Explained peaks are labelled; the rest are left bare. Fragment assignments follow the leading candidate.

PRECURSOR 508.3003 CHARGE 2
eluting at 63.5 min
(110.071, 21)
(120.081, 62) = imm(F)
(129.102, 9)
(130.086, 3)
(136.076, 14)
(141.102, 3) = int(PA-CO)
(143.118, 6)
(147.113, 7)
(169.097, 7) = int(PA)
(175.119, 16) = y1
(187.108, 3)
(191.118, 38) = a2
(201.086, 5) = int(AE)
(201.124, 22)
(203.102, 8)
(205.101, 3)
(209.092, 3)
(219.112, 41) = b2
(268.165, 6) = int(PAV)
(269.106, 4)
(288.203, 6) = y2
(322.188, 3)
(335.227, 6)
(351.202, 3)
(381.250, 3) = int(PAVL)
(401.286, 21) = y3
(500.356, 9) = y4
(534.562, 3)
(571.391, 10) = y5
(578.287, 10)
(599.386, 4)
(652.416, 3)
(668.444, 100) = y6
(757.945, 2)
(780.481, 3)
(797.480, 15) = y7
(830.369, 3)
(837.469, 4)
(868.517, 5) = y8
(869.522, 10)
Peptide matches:
* FAEPAVLLR (prob. 99%)
Molecular formula: C48H78N12O12
Monoisotopic mass: 1014.5862 Da
Mass error: -0.2 ppm
Share of listed intensity explained: 69%
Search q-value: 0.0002
Taxon: Drosophila melanogaster
Precursor neutral mass: 1014.586 Da

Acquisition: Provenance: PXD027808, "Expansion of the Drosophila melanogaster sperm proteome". Taxon: Drosophila melanogaster. Sample conditions: strain: w1118; material: sperm from seminal vesicles; time: 7 days old; medium: cornmeal medium. Protein cleavage by trypsin. MS used: Q Exactive.